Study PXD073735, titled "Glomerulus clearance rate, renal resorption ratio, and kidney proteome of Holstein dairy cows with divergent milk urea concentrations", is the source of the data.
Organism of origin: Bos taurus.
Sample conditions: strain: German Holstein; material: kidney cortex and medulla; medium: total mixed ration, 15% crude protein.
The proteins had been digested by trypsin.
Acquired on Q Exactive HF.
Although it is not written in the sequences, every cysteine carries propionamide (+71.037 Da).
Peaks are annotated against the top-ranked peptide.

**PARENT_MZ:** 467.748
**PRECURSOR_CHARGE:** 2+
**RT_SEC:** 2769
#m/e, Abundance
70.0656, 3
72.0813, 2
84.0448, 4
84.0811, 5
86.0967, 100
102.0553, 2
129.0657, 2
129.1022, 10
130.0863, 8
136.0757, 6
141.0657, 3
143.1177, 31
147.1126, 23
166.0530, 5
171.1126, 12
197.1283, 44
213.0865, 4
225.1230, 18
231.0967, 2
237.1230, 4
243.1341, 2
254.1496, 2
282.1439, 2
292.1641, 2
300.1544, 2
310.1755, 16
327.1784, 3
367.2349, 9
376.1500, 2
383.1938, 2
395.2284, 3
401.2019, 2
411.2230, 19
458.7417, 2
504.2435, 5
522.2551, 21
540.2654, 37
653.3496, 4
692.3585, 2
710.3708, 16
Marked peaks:
  84.0448 a(1)
  84.0811 imm. K-NH3
  86.0967 imm. L/I
  102.0553 imm. E
  129.1022 y(1)-H2O
  130.0863 y(1)-NH3
  136.0757 imm. Y
  143.1177 int. LG-CO
  147.1126 y(1)
  171.1126 int. LG
  197.1283 a(2)
  213.0865 int. ET-H2O
  225.1230 b(2)
  231.0967 int. ET
  243.1341 int. LE
  254.1496 a(3)
  282.1439 b(3)
  292.1641 y(2)-H2O
  300.1544 int. GLE
  310.1755 y(2)
  327.1784 y(5)^2
  367.2349 a(4)
  395.2284 b(4)
  401.2019 int. GLET
  411.2230 y(3)
  458.7417 p-H2O^2
  522.2551 y(4)-H2O
  540.2654 y(4)
  653.3496 y(5)
  692.3585 y(6)-H2O
  710.3708 y(6)
Likeliest peptide: (-17.03)-QLGLETYK, confident
Monoisotopic mass: 933.4807 Da | Explained intensity: 94% | Backbone bonds with an ion: 6 of 7 | Species: Bos taurus | Order not fixed by the main ion series: Q1-L2